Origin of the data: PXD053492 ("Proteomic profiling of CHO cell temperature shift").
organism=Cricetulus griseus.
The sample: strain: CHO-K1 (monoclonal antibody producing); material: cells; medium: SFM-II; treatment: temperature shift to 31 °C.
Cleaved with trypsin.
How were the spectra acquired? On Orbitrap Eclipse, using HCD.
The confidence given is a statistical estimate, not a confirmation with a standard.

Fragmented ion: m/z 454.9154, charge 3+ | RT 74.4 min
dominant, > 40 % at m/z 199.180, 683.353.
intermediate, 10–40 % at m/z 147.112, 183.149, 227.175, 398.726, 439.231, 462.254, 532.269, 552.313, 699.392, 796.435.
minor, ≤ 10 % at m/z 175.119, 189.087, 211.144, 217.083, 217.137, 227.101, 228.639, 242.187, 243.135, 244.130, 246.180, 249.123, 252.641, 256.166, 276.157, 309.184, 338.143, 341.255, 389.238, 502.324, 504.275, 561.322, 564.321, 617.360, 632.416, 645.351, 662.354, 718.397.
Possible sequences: {"FRPMISEIIEK": "90%"}
PTMs: none
Chemical formula: C62H103N15O17S
Precursor error: -9.8 ppm
Cleavages seen: 6 of 10
Stretches of unproven order: F1-M4, S6-E7
Fragment annotation:
b4: 532.269
y1: 147.112
y6: 718.397
y3: 389.238
b5: 645.351
y4: 502.324
y2: 276.157
a5: 617.360
a4: 504.275